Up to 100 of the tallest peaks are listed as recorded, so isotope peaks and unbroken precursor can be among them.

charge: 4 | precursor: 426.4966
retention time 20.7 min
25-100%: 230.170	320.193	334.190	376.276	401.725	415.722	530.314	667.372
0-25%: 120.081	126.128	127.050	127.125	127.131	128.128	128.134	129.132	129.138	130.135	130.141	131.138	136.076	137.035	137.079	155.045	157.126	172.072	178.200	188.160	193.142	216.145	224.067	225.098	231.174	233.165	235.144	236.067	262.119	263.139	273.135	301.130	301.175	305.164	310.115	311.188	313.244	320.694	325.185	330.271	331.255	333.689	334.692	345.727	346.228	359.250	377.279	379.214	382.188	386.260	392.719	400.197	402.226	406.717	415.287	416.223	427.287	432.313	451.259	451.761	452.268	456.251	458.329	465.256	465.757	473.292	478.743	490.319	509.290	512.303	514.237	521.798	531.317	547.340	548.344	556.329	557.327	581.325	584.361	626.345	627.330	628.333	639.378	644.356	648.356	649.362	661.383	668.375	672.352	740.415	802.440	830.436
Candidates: {"K(+229.16)GDHYVLNGNK(+229.16)": "85%", "(+229.16)-KGDHYVLNGNK(+229.16)": "10%"}
Positional isomers that this scan does not fully resolve.
Modified residues: a TMT 6/10/11-plex tag on K1 and a TMT 6/10/11-plex tag on K11
Calculated mass: 1701.9568 Da
Precursor error: +0.3 ppm
Share of listed intensity explained: 69%
Protein match: Isovaleryl-CoA dehydrogenase, mitochondrial (Ivd, Q9JHI5)
Species: Mus musculus
Observed mass: 1701.957 Da
Explained peaks (first sequence): y_1+ 376.28 | y_2+ 490.32 | y_3+ 547.34 | y_4+ 661.38 | b_2+ 415.29 | b_3+ 530.31 | b_4+ 667.37 | b_4++ 334.19 | b_5+ 830.44 | b_5++ 415.72 | b_6++ 465.26 | b_7++ 521.80 | y_1-NH3+ 359.25 | y_2-NH3+ 473.29 | y_4-NH3+ 644.36 | b_3-H2O+ 512.30 | b_4-H2O+ 649.36 | b_4-H2O++ 325.19 | b_5-H2O++ 406.72 | b_6-H2O++ 456.25 | a_1+ 330.27 | a_4+ 639.38 | a_5+ 802.44 | int. NG 172.07 | int. YV-CO 235.14 | int. YV 263.14 | int. HY-CO 273.14 | int. HY 301.13 | int. GDH 310.12 | int. HYV 400.20 | Y immonium 136.08 | cleaved tag 230.17 | tag reporter 126.13 | tag reporter 127.13 | tag reporter 127.13 | tag reporter 128.13 | tag reporter 128.13 | tag reporter 129.13 | tag reporter 129.14 | tag reporter 130.14 | tag reporter 130.14 | tag reporter 131.14 | Y immonium iso1 137.08 | cleaved tag iso1 231.17 | b_4++ iso1 334.69 | y_1+ iso1 377.28 | b_5++ iso1 416.22 | b_6++ iso1 465.76 | b_3+ iso1 531.32 | y_3+ iso1 548.34 | b_4+ iso1 668.38

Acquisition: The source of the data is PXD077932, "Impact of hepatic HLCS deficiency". The sample derives from Mus musculus. Cleaved with trypsin. The mass spectrometer used was Orbitrap Fusion Lumos, with HCD as the fragmentation method.